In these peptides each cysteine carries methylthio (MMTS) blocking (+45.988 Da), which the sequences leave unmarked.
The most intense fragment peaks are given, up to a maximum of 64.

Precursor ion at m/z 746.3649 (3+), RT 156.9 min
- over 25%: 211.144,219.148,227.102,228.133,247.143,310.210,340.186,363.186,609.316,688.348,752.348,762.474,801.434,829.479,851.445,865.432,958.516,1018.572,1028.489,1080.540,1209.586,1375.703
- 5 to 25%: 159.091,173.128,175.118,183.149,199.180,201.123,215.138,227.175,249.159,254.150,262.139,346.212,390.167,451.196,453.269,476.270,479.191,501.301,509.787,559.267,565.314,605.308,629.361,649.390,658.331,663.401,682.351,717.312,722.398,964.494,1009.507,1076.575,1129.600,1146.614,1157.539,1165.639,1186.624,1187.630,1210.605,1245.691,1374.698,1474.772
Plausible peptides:
1. ILNHMIETGAEYIM(ox)ELTDK (almost certain, 99%)
Modifications: oxidation on M14; Monoisotopic mass: 2236.0756 Da; Mass error: -1.2 ppm; Matched intensity: 31%; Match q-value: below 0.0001; From protein: UTP--glucose-1-phosphate uridylyltransferase (UGP1, P32861); Residues: 256-274; Observed mass: 2236.073 Da
Identified fragments:
199.180	a2
227.175	b2
262.139	y2
363.186	y3
390.167	int(IM(ox)E)
476.270	y4
605.308	y5
609.316	b5
688.348	y6-CH4SO
722.398	b6
752.348	y6
801.434	y7-CH4SO
851.445	b7
865.432	y7
964.494	y8-CH4SO
1009.507	b9
1028.489	y8
1080.540	b10
1157.539	y9
1209.586	b11

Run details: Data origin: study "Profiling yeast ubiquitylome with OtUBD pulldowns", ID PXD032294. The material is from Saccharomyces cerevisiae. Sample details: material: whole cell lysate, affinity pulldown eluate; medium: YPD; time: mid-exponential phase. Proteolysis: trypsin. What were the spectra measured on? Q Exactive.